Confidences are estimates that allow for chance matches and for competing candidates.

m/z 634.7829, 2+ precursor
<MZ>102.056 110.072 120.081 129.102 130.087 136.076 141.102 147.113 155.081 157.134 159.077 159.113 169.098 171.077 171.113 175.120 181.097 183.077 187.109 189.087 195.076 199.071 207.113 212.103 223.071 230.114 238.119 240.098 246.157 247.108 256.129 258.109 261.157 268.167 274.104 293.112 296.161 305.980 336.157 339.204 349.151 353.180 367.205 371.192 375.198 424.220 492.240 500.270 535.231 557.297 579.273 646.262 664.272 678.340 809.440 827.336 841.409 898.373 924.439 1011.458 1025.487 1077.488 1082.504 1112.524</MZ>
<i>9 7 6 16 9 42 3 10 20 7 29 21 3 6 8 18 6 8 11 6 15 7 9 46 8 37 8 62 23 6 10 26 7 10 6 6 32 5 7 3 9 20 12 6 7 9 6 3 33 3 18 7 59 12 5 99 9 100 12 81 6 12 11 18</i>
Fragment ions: 102.056 (imm. E) | 136.076 (imm. Y) | 159.077 (a1) | 175.120 (y1) | 230.114 (a2) | 240.098 (b2-H2O) | 246.157 (y2) | 258.109 (b2) | 293.112 (int(YE)) | 353.180 (b3-H2O) | 371.192 (b3) | 375.198 (y3) | 424.220 (b4-H2O) | 535.231 (y4) | 646.262 (y5-H2O) | 664.272 (y5) | 827.336 (y6) | 898.373 (y7) | 1011.458 (y8) | 1082.504 (y9)
First choice: E[Carbamidomethyl]ALAYEC[Carbamidomethyl]EAR
Posterior probability: 0.55
Not ruled out: [Carbamidomethyl]-EALAYEC[Carbamidomethyl]EAR, probability 0.25; something else, probability 0.20
These differ only in where the modification sits.
Measured neutral mass: 1267.551 Da

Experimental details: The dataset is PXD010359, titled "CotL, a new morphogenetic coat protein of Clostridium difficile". The sample originates from Clostridioides difficile 630. Experimental condition: strain: 630; material: spores; extract: total spore proteins, urea 8 M. Protein digestion was performed with trypsin. Measured on Q Exactive HF (HCD).